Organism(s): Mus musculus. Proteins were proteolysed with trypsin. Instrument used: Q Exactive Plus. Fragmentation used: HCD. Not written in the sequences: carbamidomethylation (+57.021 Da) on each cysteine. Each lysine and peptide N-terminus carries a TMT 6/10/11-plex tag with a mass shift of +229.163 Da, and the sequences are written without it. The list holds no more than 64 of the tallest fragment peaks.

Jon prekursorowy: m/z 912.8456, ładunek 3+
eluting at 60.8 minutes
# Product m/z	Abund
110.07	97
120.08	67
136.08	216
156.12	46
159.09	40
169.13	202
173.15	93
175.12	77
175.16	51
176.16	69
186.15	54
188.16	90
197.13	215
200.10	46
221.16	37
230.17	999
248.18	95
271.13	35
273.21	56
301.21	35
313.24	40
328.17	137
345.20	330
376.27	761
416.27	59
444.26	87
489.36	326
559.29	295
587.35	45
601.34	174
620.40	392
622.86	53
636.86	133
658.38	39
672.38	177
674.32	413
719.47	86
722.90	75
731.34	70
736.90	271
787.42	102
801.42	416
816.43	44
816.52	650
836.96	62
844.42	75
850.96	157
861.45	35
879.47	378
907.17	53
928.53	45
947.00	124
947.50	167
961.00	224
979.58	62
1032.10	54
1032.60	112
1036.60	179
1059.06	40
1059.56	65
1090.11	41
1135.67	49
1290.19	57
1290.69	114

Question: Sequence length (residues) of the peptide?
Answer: Number of residues: 19.

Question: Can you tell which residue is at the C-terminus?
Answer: K, lysine.

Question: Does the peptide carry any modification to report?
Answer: No modification to report.

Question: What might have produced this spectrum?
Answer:
1. DVDDGLKAAEEVGYPVMIK (confidence 90%)

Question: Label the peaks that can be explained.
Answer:
376.27: y(1)
489.36: y(2)
620.40: y(3)
719.47: y(4)
816.52: y(5)
979.58: y(6)
1036.60: y(7)
1135.67: y(8)
1032.10: y(15)^2+
345.20: b(1)
444.26: b(2)
559.29: b(3)
674.32: b(4)
731.34: b(5)
844.42: b(6)
601.34: b(7)^2+
636.86: b(8)^2+
672.38: b(9)^2+
736.90: b(10)^2+
801.42: b(11)^2+
850.96: b(12)^2+
879.47: b(13)^2+
961.00: b(14)^2+
1059.06: b(16)^2+
416.27: a(2)
816.43: a(6)
907.17: parent-NH3^3+
169.13: internal PV-CO
197.13: internal PV
328.17: internal PVM
136.08: imm Y
230.17: tag ion
1032.60: y(15)^2+ isotope
1059.56: b(16)^2+ isotope

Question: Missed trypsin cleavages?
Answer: Missed sites: 1, after K7.

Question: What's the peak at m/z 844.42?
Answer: The signal at m/z 844.42 corresponds to b(6), namely the first 6 residues (DVDDGL), charge 1+.

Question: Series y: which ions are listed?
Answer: y1, y2, y3, y4, y5, y6, y7, y8 and y15.

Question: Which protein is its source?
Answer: Acetyl-CoA carboxylase 1 (Acaca, Q5SWU9), residues 292 to 310.